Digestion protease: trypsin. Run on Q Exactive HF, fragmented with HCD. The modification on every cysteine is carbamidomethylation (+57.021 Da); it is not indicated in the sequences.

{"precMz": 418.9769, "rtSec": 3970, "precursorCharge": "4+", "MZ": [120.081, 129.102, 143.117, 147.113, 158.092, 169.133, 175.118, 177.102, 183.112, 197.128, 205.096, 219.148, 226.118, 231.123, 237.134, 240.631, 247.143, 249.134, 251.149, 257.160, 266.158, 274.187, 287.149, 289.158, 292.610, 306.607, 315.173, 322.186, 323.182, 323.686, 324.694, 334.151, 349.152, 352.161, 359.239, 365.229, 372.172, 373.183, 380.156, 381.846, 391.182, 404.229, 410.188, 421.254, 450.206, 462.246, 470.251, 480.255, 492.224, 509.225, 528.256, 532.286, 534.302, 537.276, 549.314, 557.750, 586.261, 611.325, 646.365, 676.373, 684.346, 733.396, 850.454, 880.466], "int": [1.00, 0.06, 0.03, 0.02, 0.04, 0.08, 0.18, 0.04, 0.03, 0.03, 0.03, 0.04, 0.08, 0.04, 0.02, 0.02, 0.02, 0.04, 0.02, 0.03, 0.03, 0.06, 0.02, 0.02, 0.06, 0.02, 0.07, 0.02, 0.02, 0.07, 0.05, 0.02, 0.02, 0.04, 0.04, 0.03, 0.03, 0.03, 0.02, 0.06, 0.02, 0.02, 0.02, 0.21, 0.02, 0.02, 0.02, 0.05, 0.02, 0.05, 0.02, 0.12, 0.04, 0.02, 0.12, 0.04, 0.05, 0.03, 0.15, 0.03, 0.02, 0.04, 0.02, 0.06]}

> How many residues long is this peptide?
Its length is 14 residues.

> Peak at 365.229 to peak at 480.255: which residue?
The spacing comes out at 115.026. That corresponds to aspartate (D), residue mass 115.027.

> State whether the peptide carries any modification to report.
No modifications to list.

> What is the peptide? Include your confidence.
KHVDPVFGFPQFVR (prob. 0.99)

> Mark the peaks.
175.118: y1, 274.187: y2, 421.254: y3, 549.314: y4, 646.365: y5, 323.686: y5 2+, 850.454: y7, 266.158: b2, 365.229: b3, 480.255: b4, 240.631: b4 2+, 289.158: b5 2+, 676.373: b6, 880.466: b8, 158.092: y1-NH3, 257.160: y2-NH3, 404.229: y3-NH3, 532.286: y4-NH3, 315.173: y5-NH3 2+, 249.134: b2-NH3, 462.246: b4-H2O, 169.133: int. PV-CO, 177.102: int. FG-CO, 197.128: int. PV, 205.096: int. FG, 219.148: int. VF-CO, 226.118: int. PQ, 237.134: int. HV, 247.143: int. VF, 352.161: int. HVD, 373.183: int. FPQ, 120.081: F immonium

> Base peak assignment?
What appears at m/z 120.081 is F immonium, namely the immonium ion of phenylalanine.

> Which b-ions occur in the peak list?
b2, b3, b4, b5, b6 and b8.